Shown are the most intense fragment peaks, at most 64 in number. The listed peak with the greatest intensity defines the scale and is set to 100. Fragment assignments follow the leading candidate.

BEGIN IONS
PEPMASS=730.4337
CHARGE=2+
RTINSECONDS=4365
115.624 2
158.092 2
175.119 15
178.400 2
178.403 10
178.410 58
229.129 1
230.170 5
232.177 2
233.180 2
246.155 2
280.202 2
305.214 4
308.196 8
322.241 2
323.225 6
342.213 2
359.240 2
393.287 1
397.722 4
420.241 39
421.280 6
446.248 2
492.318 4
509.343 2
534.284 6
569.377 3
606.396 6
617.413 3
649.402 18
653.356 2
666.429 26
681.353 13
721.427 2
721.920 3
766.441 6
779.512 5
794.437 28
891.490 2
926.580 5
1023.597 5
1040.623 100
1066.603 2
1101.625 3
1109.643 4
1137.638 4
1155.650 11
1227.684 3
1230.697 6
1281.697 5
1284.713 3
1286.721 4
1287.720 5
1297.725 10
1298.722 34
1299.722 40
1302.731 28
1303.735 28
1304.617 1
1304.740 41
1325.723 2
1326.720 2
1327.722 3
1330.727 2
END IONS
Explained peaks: y1 (175.119), y2 (246.155), y3 (359.240), y5 (569.377), y6 (666.429), y7 (779.512), y8 (926.580), y9 (1040.623), b1 (420.241), b2 (534.284), b3 (681.353), b4 (794.437), b5 (891.490), b7 (1101.625), y1-NH3 (158.092), y2-NH3 (229.129), y3-NH3 (342.213), y6-NH3 (649.402), y9-NH3 (1023.597), a3 (653.356), a4 (766.441), precursor-H2O++ (721.427), precursor-NH3++ (721.920), internal-LPP (308.196), internal-LPPI (421.280), internal-PPIIA (492.318), whole tag (305.214)
Interpretation: [TMTpro]-N[Deamidated]NFLPPIIAR
Probability correct: 99%
Molecular formula: C62[13C]7H111N15[15N]2O17
Calculated mass: 1458.8519 Da
Precursor error: +0.6 ppm
Explained intensity: 47%
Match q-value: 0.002
Species: Homo sapiens
Measured neutral mass: 1458.853 Da
Order not fixed by the main ion series: P6-I7

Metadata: Source organism: Homo sapiens. Conditions of this sample: strain: HCT116; material: cell lysate; extract: soluble fraction after 48-58 °C heat gradient; multiplexed treatments: water control, O-acetyl-ADP-ribose, ADP-ribose, nicotinamide, NAD, AMP (1 mM each). enzyme=trypsin. Mass spectrometer: Orbitrap Fusion Lumos. Fragmentation method: HCD.